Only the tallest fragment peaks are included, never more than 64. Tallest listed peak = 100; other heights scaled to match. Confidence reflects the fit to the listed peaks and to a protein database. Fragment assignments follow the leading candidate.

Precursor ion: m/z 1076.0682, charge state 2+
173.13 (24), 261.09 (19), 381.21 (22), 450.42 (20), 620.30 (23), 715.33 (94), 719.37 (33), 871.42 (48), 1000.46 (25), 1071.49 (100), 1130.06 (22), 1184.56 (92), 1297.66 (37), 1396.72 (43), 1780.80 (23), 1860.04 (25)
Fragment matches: 715.33 [y6], 871.42 [y8 +GV], 1000.46 [y9 +E], 1071.49 [y10 +A], 1297.66 [y12 +II], 1396.72 [y13 +V]
Sequences that fit:
1. EPSIQTVVIIAEGVPENEAR	0.90
Modifications: none
Molecular formula: C93H155N25O33
Monoisotopic mass: 2150.1219 Da
Precursor error: -0.0 ppm
Share of listed intensity explained: 53%
Residues the ladder does not order: E1-V7, G13-V14, P15-R20

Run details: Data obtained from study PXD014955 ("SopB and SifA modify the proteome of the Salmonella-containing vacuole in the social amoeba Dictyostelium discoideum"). Species listed for the study: Dictyostelium discoideum and Salmonella enterica subsp. enterica serovar Typhimurium str. 14028S. Experimental condition: fraction: gel slice 4. enzyme=trypsin. MS2 spectra: HCD, acquired on Q Exactive.